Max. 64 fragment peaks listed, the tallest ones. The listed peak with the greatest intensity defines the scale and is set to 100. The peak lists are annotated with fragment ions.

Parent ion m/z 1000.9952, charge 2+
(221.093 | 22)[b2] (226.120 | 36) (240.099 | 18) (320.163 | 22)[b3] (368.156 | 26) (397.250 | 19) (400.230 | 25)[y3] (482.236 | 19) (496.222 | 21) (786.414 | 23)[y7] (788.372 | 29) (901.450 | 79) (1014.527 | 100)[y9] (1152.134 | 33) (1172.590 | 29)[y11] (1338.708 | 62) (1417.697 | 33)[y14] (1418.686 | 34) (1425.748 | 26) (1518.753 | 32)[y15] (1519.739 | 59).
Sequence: YGVYTGSTSAEVGLSEPQR
How sure: fairly high
Close rivals: none close
PTMs: none
Elemental formula: C86H133N23O32
Matched intensity: 38%
Backbone bonds with an ion: 8 of 18
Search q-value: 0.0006
Taxon: Dictyostelium discoideum
Observed mass: 1999.976 Da
Order not fixed by the main ion series: Y1-G2, G6-T8, S9-A10, E11-V12, G13-E16, P17-R19

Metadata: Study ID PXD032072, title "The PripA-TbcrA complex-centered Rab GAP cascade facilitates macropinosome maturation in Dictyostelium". The sample was sourced from Dictyostelium discoideum. The study identifies the PripA-TbcrA complex acting as a Rab GAP cascade during macropinosome maturation in Dictyostelium. Proteins bound to PripA-GFP were pulled down with anti-GFP beads, separated by SDS-PAGE, and each lane was cut into three slices for LC-MS/MS. The digesting enzyme was trypsin. These are HCD spectra acquired on Q Exactive.